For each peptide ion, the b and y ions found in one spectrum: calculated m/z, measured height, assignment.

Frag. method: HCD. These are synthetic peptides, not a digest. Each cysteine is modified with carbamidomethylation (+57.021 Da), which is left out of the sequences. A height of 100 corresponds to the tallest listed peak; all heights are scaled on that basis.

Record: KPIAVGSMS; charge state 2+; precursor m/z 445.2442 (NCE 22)
106.050 = 60% (y1)
226.155 = 4% (b2)
237.090 = 24% (y2)
327.203 = 5% (b7++)
339.239 = 9% (b3)
381.144 = 9% (y4)
392.723 = 4% (b8++)
410.276 = 7% (b4)
480.212 = 5% (y5)
509.345 = 30% (b5)
551.249 = 6% (y6)
566.366 = 11% (b6)
653.398 = 100% (b7)
761.386 = 3% (y8)
784.439 = 90% (b8)

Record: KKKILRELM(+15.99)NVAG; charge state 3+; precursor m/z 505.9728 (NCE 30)
129.102 = 6% (b2++)
147.076 = 18% (y2)
246.145 = 1% (y3)
257.197 = 2% (b2)
385.292 = 1% (b3)
448.806 = 1% (b7++)
498.376 = 1% (b4)
505.348 = 2% (b8++)
578.865 = 20% (b9++)
635.887 = 100% (b10++)
685.421 = 51% (b11++)
720.940 = 5% (b12++)

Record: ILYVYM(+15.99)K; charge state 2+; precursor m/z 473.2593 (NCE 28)
147.113 = 2% (y1)
227.175 = 36% (b2)
294.148 = 11% (y2)
360.175 = 4% (y5++)
390.239 = 4% (b3)
416.717 = 2% (y6++)
457.212 = 29% (y3)
489.307 = 1% (b4)
556.280 = 19% (y4)
719.343 = 100% (y5)
832.427 = 25% (y6)

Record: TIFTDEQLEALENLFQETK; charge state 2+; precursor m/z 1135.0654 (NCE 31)
147.113 = 12% (y1)
215.139 = 85% (b2)
248.160 = 30% (y2)
362.207 = 31% (b3)
377.203 = 29% (y3)
463.255 = 12% (b4)
505.262 = 57% (y4)
578.282 = 20% (b5)
652.330 = 88% (y5)
707.325 = 16% (b6)
765.414 = 26% (y6)
835.383 = 25% (b7)
879.457 = 58% (y7)
948.467 = 17% (b8)
1008.500 = 79% (y8)
1077.510 = 7% (b9)
1121.584 = 69% (y9)
1148.547 = 7% (b10)
1192.621 = 97% (y10)
1321.663 = 100% (y11)
1434.747 = 63% (y12)
1562.806 = 24% (y13)
1691.849 = 10% (y14)

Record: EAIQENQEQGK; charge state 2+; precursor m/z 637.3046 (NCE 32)
147.113 = 6% (y1)
201.087 = 84% (b2)
204.134 = 43% (y2)
314.171 = 18% (b3)
332.193 = 28% (y3)
352.172 = 2% (y6++)
416.693 = 1% (y7++)
442.230 = 5% (b4)
461.235 = 24% (y4)
480.723 = 15% (y8++)
537.265 = 13% (y9++)
571.272 = 6% (b5)
572.783 = 1% (y10++)
589.294 = 14% (y5)
685.315 = 2% (b6)
703.337 = 60% (y6)
813.374 = 1% (b7)
832.380 = 100% (y7)
942.416 = 14% (b8)
960.438 = 72% (y8)
1073.522 = 18% (y9)
1144.559 = 1% (y10)

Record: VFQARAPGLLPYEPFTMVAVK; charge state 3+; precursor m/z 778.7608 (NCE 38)
147.113 = 21% (y1)
246.181 = 12% (y2)
247.144 = 11% (b2)
317.218 = 24% (y3)
375.203 = 9% (b3)
414.230 = 1% (b8++)
416.287 = 20% (y4)
446.240 = 5% (b4)
446.752 = 9% (y8++)
470.772 = 4% (b9++)
527.314 = 2% (b10++)
547.327 = 13% (y5)
602.341 = 24% (b5)
641.331 = 3% (y11++)
648.375 = 18% (y6)
673.378 = 13% (b6)
770.431 = 1% (b7)
795.443 = 11% (y7)
827.452 = 42% (b8)
892.496 = 69% (y8)
940.536 = 100% (b9)
1021.539 = 15% (y9)
1053.620 = 69% (b10)
1184.602 = 9% (y10)
1281.655 = 17% (y11)
1313.736 = 2% (b12)
1442.779 = 5% (b13)

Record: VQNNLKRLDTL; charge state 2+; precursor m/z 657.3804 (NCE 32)
132.102 = 9% (y1)
228.134 = 53% (b2)
233.150 = 9% (y2)
541.309 = 39% (b9++)
543.817 = 22% (y9++)
569.304 = 8% (b5)
607.846 = 29% (y10++)
617.362 = 21% (y5)
745.457 = 28% (y6)
858.541 = 16% (y7)
972.584 = 28% (y8)
1086.627 = 100% (y9)
1214.685 = 9% (y10)

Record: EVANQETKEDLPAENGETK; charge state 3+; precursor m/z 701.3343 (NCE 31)
147.113 = 4% (y1)
229.118 = 14% (b2)
248.160 = 13% (y2)
300.155 = 2% (b3)
377.203 = 1% (y3)
414.198 = 4% (b4)
423.204 = 75% (y8++)
434.225 = 5% (y4)
479.746 = 4% (y9++)
515.246 = 1% (b9++)
542.257 = 1% (b5)
548.267 = 12% (y5)
572.759 = 4% (b10++)
665.828 = 3% (y12++)
671.299 = 1% (b6)
677.310 = 15% (y6)
716.352 = 6% (y13++)
748.347 = 23% (y7)
772.347 = 4% (b7)
780.873 = 4% (y14++)
844.902 = 4% (y15++)
845.400 = 100% (y8)
901.924 = 7% (y16++)
937.442 = 27% (y17++)
958.484 = 8% (y9)
1029.485 = 5% (b9)
1073.511 = 5% (y10)
1144.512 = 14% (b10)
1202.554 = 5% (y11)
1257.596 = 5% (b11)
1330.649 = 2% (y12)

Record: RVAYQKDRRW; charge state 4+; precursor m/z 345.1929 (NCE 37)
205.097 = 3% (y1)
256.177 = 83% (b2)
259.153 = 41% (y3++)
316.667 = 9% (y4++)
327.214 = 100% (b3)
351.186 = 2% (y7+++)
361.198 = 10% (y2)
380.714 = 21% (y5++)
444.744 = 22% (y6++)
490.277 = 13% (b4)
517.299 = 5% (y3)
526.275 = 9% (y7++)
561.794 = 3% (y8++)
618.336 = 1% (b5)
632.326 = 1% (y4)

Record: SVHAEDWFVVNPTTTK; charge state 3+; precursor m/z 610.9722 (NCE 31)
147.113 = 22% (y1)
187.108 = 7% (b2)
324.167 = 8% (b3)
349.208 = 10% (y3)
395.204 = 13% (b4)
486.714 = 12% (b8++)
524.246 = 15% (b5)
547.309 = 90% (y5)
639.273 = 29% (b6)
661.352 = 76% (y6)
760.420 = 100% (y7)
825.353 = 53% (b7)
859.488 = 51% (y8)
972.421 = 68% (b8)
1071.489 = 31% (b9)

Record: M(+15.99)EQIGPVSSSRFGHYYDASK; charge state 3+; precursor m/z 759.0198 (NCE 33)
147.113 = 10% (y1)
234.145 = 14% (y2)
277.085 = 21% (b2)
305.182 = 21% (y3)
405.144 = 56% (b3)
420.209 = 10% (y4)
518.228 = 6% (b4)
583.272 = 11% (y5)
709.328 = 6% (y12++)
746.336 = 10% (y6)
752.844 = 15% (y13++)
765.362 = 1% (b14++)
802.379 = 3% (y14++)
850.905 = 24% (y15++)
879.416 = 100% (y16++)
883.394 = 2% (y7)
935.958 = 36% (y17++)
940.416 = 2% (y8)
999.987 = 10% (y18++)
1064.508 = 4% (y19++)
1087.484 = 2% (y9)
1330.617 = 2% (y11)
1417.650 = 2% (y12)

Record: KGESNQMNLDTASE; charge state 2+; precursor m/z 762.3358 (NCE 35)
148.060 = 58% (y1)
186.124 = 2% (b2)
235.092 = 100% (y2)
306.130 = 7% (y3)
315.166 = 6% (b3)
402.198 = 4% (b4)
407.177 = 3% (y4)
445.195 = 10% (b8++)
501.737 = 15% (b9++)
516.241 = 7% (b5)
559.251 = 3% (b10++)
609.775 = 8% (b11++)
635.288 = 2% (y6)
644.300 = 27% (b6)
645.293 = 5% (b12++)
775.340 = 26% (b7)
889.383 = 36% (b8)
1002.467 = 15% (b9)
1117.494 = 17% (b10)
1218.542 = 3% (b11)
1289.579 = 3% (b12)

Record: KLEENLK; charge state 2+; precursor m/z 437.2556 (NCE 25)
147.113 = 37% (y1)
260.197 = 7% (y2)
500.271 = 8% (b4)
503.282 = 8% (y4)
614.314 = 8% (b5)
632.325 = 56% (y5)
727.398 = 12% (b6)
745.409 = 100% (y6)